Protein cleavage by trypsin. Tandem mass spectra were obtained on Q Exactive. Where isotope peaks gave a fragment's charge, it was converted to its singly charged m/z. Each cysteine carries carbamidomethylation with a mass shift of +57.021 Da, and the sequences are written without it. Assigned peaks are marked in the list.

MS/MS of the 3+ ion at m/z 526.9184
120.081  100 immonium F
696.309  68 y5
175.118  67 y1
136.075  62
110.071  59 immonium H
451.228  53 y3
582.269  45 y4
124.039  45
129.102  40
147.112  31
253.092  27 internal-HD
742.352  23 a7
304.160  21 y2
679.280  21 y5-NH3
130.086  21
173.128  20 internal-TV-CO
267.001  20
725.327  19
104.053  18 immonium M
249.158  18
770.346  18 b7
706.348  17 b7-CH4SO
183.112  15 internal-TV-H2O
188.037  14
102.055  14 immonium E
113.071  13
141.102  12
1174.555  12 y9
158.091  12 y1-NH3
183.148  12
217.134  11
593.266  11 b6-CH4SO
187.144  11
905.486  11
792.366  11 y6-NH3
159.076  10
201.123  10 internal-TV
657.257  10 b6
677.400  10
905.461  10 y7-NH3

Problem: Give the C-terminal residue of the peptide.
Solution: It is arginine (R).

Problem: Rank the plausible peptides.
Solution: GM[Oxidation]TVHDLLNMFER
Confidence: firm

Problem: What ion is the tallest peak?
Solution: m/z 120.081 represents immonium F, namely the immonium ion of phenylalanine.

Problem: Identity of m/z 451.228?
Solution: Peak at m/z 451.228, assigned y3: the last 3 residues (FER), charge 1+.

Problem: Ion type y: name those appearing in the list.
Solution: y1, y2, y3, y4, y5 and y9.

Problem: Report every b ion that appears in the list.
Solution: b6 and b7.